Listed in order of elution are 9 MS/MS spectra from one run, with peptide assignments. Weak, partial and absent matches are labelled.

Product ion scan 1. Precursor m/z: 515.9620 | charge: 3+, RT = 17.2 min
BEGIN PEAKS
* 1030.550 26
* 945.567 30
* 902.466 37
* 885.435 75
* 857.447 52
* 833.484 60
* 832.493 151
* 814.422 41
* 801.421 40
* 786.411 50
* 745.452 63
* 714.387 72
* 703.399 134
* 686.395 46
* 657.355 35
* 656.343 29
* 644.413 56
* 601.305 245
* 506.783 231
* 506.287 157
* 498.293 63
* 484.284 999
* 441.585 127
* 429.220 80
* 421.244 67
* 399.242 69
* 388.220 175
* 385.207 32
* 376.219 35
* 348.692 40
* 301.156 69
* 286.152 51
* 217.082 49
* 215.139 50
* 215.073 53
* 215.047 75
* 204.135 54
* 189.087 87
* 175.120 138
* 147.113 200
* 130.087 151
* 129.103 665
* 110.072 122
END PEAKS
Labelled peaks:
129.103  y1-H2O+
130.087  y1-NH3+
147.113  y1+
204.135  y2+
301.156  b6++
348.692  b7-H2O++
388.220  y4+
429.220  b4+
506.783  b10-H2O++
601.305  b6+
644.413  y6+
686.395  a7+
714.387  b7+
745.452  y7+
801.421  b8+
832.493  y8+
885.435  b9-NH3+
902.466  b9+
945.567  y9+
1030.550  b10+
Leading candidate: RSNAATLSTKKPSGK 0.99
From protein: PHD finger protein 3 (Phf3, B2RQG2)
Protein positions: 149-163

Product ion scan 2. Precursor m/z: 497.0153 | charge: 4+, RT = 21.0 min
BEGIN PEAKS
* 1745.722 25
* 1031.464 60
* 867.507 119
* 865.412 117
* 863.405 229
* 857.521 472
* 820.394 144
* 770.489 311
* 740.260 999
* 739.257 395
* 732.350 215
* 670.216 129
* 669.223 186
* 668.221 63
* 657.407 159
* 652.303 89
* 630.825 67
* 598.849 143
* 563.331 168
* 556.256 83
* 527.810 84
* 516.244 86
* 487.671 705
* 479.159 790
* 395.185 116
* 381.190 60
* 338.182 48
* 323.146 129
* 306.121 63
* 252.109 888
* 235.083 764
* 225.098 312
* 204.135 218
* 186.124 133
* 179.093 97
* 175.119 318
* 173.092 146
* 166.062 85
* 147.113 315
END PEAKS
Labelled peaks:
175.119  y1+
395.185  b7++
527.810  y10++
563.331  y11++
598.849  y12++
652.303  b6+
Leading candidate: HLAESNHAASKSPAPGVRR 0.90
From protein: Maternal embryonic leucine zipper kinase (Melk, Q61846)
Protein positions: 388-406

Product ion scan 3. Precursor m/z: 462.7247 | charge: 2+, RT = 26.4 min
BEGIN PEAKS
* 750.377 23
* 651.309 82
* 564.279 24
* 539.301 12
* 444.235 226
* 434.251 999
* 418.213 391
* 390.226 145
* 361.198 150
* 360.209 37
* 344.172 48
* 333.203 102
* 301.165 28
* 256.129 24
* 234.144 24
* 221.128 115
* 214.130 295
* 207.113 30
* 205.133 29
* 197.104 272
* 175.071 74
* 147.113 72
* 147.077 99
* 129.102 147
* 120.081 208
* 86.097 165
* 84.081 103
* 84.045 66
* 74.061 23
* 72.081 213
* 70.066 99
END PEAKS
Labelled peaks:
72.081  imm. V
84.081  imm. K-NH3
129.102  y1-H2O+
147.077  a2+
147.113  y1+
175.071  b2+
256.129  b3-H2O+
564.279  y5+
651.309  y6+
750.377  y7+
Leading candidate: SSVSSGSWK 0.90
From protein: Chromosome alignment-maintaining phosphoprotein 1 (Champ1, Q8K327)
Protein positions: 362-370

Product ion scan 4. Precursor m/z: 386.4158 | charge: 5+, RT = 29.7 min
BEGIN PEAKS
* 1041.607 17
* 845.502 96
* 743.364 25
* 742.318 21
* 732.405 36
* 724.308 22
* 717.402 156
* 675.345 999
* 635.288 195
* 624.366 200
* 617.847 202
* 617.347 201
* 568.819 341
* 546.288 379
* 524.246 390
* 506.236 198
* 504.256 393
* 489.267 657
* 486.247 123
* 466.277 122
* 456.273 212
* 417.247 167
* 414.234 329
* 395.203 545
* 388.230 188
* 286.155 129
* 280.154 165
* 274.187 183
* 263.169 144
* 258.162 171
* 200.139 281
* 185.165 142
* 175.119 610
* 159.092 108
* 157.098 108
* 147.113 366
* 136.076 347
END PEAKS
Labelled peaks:
159.092  imm. W
175.119  y1+
274.187  y2+
414.234  b4+
486.247  int PPPGH
568.819  y9++
617.347  y10++
617.847  y10++ isotope
717.402  y5+
845.502  y6+
Leading candidate: DAKVPSPPPGHKWKEVR 0.90
From protein: DNA topoisomerase 1 (Top1, Q04750)
Protein positions: 391-407

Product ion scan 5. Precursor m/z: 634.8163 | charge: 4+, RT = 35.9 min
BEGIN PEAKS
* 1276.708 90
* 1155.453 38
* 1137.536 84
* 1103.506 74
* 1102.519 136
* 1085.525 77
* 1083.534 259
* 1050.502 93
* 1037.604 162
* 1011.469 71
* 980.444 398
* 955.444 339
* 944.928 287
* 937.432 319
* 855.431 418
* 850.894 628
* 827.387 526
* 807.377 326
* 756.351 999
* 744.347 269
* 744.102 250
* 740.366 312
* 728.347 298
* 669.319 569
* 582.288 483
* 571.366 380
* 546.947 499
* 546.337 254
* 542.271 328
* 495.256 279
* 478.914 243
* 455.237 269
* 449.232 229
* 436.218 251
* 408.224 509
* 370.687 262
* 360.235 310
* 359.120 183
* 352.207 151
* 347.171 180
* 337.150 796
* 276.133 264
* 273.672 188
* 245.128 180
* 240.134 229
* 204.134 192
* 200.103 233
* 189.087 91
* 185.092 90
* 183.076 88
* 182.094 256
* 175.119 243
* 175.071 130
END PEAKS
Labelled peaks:
175.071  int SS
185.092  b3-H2O++
200.103  int GAA
204.134  y2+
240.134  b2-H2O+
276.133  int AFG
347.171  int AFGA
408.224  y4+
455.237  b12+++
478.914  b13+++
495.256  y5+
546.947  b15+++
582.288  y6+
669.319  y7+
756.351  y8+
827.387  y9+
855.431  b16++
937.432  y11-H2O+
955.444  y11+
1102.519  y12+
Leading candidate: KEEAKLPQQSHSAFGAASSSSGFGK 0.90
From protein: ATP-dependent RNA helicase DDX42 (Ddx42, Q810A7)
Protein positions: 26-50

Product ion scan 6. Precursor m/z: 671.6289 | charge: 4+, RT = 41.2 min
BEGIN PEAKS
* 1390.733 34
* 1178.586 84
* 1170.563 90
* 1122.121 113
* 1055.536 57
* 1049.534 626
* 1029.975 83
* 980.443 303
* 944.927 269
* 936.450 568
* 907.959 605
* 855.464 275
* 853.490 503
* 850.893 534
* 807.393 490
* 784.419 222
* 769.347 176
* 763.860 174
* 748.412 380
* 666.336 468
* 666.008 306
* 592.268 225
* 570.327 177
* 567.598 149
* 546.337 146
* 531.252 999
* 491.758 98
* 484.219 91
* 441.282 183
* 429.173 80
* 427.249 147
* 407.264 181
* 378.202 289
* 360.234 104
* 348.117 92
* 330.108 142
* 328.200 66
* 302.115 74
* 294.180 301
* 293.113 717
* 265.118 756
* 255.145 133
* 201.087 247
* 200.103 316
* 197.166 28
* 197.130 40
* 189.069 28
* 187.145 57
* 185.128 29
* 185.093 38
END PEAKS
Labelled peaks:
200.103  b2+
328.200  b3+
427.249  b8++
441.282  b4+
748.412  y20+++
853.490  b8+
1122.121  y20++
Leading candidate: AQKLPDLSLVENKEHKPGPIGKER 0.60

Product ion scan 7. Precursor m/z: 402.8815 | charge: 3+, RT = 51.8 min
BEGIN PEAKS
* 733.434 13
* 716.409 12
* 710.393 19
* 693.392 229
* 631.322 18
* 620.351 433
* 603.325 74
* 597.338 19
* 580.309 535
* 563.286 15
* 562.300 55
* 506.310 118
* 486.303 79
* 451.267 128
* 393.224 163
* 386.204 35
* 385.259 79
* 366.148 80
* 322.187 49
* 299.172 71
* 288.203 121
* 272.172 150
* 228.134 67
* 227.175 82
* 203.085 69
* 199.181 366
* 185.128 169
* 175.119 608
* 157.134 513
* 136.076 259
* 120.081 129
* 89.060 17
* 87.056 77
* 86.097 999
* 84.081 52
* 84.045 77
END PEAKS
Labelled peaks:
84.045  imm. Q-NH3
86.097  imm. L/I
87.056  imm. N
136.076  imm. Y
175.119  y1+
203.085  b2+
228.134  int LN
272.172  y2+
299.172  y5-NH3++
366.148  b3+
385.259  y3+
486.303  y4+
597.338  y5-NH3+
710.393  y6-H2O+
Leading candidate: MAYLNQTLPR 0.99
From protein: ATP-dependent DNA helicase DDX11 (Ddx11, Q6AXC6)
Protein positions: 810-819
Likely also present: ALNLAFR (2+, m/z 402.74): b2+ 185.128, y2+ 322.187, y3+ 393.224, y4+ 506.310, y5+ 620.351, y6+ 733.434

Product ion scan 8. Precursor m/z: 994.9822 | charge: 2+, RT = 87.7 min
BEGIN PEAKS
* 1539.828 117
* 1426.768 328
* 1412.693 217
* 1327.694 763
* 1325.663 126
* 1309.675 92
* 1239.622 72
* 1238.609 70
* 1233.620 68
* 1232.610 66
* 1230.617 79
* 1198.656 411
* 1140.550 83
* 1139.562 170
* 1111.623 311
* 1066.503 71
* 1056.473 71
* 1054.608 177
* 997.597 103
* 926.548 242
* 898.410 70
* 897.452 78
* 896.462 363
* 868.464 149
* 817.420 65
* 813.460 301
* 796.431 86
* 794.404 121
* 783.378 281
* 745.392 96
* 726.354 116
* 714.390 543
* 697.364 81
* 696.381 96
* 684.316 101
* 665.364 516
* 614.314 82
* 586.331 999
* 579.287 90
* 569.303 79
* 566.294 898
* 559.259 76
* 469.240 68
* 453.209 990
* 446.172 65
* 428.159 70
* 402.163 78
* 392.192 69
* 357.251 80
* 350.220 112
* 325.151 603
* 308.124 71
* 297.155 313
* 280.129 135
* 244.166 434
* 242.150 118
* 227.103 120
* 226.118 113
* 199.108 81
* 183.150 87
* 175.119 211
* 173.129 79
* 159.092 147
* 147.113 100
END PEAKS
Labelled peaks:
147.113  y1+
244.166  y2+
357.251  y3+
446.172  b5-H2O+
559.259  b6-H2O+
796.431  y6+
1139.562  y9+
1325.663  y11+
1412.693  y12+
Leading candidate: ASMSSLSSVDEVYEFIPK 0.90
From protein: Forkhead box N2 (Foxn2, E9Q7L6)
Protein positions: 316-333

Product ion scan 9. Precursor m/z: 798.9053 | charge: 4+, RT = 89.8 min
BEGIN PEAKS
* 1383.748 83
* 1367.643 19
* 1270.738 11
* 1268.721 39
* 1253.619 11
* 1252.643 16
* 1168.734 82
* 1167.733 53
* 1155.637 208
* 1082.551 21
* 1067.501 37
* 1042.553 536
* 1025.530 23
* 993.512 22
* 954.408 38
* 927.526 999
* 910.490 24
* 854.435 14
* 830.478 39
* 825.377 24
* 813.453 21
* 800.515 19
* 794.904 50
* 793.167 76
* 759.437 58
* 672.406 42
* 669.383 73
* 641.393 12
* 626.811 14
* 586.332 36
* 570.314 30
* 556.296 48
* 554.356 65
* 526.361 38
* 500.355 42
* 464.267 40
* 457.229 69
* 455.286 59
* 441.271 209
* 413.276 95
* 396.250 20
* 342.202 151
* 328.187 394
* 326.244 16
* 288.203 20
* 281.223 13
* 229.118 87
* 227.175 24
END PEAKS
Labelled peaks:
626.811  y11++
825.377  y7+
854.435  y15++
954.408  y8+
1067.501  y9+
1252.643  y22++
1367.643  y12+
Leading candidate: QSTETAANVKDLVQNLLDGKIEAEDFTSR 0.90
From protein: TATA-box binding protein associated factor 4 (Taf4, E9QAP7)
Protein positions: 570-598

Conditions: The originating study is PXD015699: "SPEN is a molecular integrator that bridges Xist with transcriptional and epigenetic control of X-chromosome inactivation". The sample analysed here came from Mus musculus. Peptides were generated by digestion with trypsin. MS/MS on Q Exactive HF-X, fragmentation by HCD.